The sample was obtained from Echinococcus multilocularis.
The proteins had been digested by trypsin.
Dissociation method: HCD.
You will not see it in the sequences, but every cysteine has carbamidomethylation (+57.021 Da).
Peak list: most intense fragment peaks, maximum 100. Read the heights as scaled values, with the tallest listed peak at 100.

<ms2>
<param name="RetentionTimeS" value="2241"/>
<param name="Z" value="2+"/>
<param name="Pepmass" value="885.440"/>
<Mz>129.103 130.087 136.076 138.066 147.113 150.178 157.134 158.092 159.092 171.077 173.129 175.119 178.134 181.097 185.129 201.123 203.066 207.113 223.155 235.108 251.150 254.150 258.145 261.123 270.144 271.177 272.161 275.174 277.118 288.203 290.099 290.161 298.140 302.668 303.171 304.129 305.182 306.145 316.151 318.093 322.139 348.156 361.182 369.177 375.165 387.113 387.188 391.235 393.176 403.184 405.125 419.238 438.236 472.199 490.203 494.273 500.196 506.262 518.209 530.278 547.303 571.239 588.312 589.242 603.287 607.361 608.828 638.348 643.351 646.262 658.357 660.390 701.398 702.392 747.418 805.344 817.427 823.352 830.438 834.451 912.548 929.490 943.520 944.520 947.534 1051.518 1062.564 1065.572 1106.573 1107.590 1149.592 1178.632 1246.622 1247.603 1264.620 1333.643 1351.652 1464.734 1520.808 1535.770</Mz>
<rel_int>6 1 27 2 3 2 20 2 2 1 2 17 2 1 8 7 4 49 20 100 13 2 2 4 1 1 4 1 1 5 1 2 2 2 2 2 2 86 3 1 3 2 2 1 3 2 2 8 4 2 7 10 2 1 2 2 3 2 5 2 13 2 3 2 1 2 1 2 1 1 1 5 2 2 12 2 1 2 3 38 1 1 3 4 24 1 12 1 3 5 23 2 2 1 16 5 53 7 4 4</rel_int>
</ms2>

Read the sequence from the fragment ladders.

Precursor record: m/z 885.440 | charge 2+ | neutral mass 1768.865 Da.

y series, read from the C-terminus, beginning at water plus a proton (19.018):
y1 175.119: +156.101 = R
y2 288.203: +113.084 = L/I
y4 547.303: +259.100 = tentatively C(+57.02) + V, or M + Q, order unknown
y5 660.390: +113.087 = L/I
y6 747.418: +87.028 = S
y7 834.451: +87.033 = S
y8 947.534: +113.083 = L/I
y9 1062.564: +115.030 = D
y10 1149.592: +87.028 = S
y11 1264.620: +115.028 = D
y13 1464.734: +200.114 = tentatively L/I + S, or T + V, order unknown
y14 1535.770: +71.036 = A
Spacing between the final y ion and MH+: 234.10 = tentatively A + Y, or F + S, or H + P, order unknown

The b ions, taken from the N-terminus, build up from a proton (1.007):
b2 235.108: +234.101 = tentatively A + Y, or F + S, or H + P, order unknown
b3 306.145: +71.037 = A
b5 506.262: +200.117 = tentatively L/I + S, or T + V, order unknown
b? 823.352: +317.090 = residues not identified by this step

From these steps alone: (234.101 Da)A(200.117 Da)DSDLSSL(259.100 Da)LR. L stands for leucine or isoleucine, which have the same mass.

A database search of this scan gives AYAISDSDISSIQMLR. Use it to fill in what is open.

- AY: calculated 234.100, observed 234.101
- IS: calculated 200.116, observed 200.117
- QM: calculated 259.099, observed 259.100
Its calculated mass is 1768.867 Da, and the precursor gives 1768.865.

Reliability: 0.99
Fragment assignments: imm(Y) (136.08); internal-AI-28 (157.13); y1-17 (158.09); internal-IS-28 (173.13); y1 (175.12); internal-AI (185.13); internal-IS (201.12); internal-SD (203.07); a2 (207.11); b2 (235.11); internal-AIS-18 (254.15); y2-17 (271.18); internal-AIS (272.16); y2 (288.20); internal-SDS (290.10); internal-ISD-18 (298.14); b3 (306.15); internal-ISD (316.15); internal-DSD (318.09); internal-AISD (387.19); internal-ISDS (403.18); internal-SDSD (405.13); b5 (506.26); y4-17 (530.28); y4 (547.30); y5 (660.39); y6 (747.42); b8-18 (805.34); y7-17 (817.43); b8 (823.35); y7 (834.45); y8 (947.53); y9 (1062.56); y10 (1149.59); y11-17 (1247.60); y11 (1264.62); y13 (1464.73); y14 (1535.77)